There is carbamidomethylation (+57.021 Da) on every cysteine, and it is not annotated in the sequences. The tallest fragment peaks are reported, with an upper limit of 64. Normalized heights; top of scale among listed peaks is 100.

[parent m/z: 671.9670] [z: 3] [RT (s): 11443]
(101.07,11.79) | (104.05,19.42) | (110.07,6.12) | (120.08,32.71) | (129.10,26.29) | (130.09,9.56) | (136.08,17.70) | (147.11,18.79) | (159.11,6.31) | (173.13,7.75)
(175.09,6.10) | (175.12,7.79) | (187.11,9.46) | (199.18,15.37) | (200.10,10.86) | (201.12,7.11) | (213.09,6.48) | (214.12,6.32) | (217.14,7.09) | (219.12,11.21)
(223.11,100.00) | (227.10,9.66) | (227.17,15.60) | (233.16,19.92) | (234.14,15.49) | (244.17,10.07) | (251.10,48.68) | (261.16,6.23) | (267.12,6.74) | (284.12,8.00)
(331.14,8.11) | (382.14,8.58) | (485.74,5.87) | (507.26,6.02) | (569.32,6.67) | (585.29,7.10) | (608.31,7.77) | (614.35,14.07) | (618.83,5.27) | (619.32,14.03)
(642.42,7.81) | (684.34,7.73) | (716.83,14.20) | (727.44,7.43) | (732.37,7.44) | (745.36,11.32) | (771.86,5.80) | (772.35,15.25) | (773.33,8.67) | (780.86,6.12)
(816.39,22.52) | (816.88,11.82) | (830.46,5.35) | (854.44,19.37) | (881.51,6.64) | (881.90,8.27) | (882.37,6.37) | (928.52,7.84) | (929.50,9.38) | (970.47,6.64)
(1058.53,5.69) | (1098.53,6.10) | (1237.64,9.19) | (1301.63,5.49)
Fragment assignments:
  147.11 y1 +K
  234.14 y2 +S
  507.26 y4 +CI
  608.31 y5 +T
  745.36 y6 +H
  929.50 y8 +LA
  1058.53 y9 +E
  716.83 y12²⁺ +MDQ
  780.86 y13²⁺ +Q
  816.39 y14²⁺ +A
  881.90 y15²⁺ +M
  251.10 b2 +SY
  382.14 b3 +M
  129.10 y1-H2O
  130.09 y1-NH3
  585.29 y10-NH3²⁺
  771.86 y13-H2O²⁺
  772.35 y13-NH3²⁺
  223.11 a2
  173.13 int. IS-CO
  200.10 int. AQ
  201.12 int. IS
  331.14 int. MAQ
  101.07 imm. Q
  104.05 imm. M
  110.07 imm. H
  136.08 imm. Y
Top candidate: SYMAQMDQELAHTCISK as its M+1 isotope (prob. 0.90)
Elemental formula: C83H133N23O29S3
Protein's organism: Homo sapiens
Observed mass: 2012.879 Da (M+1 peak)

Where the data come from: This one is from Homo sapiens. The sample: material: cell line; strain: PEO4. Proteins were cut into peptides with trypsin. Dissociation method: HCD.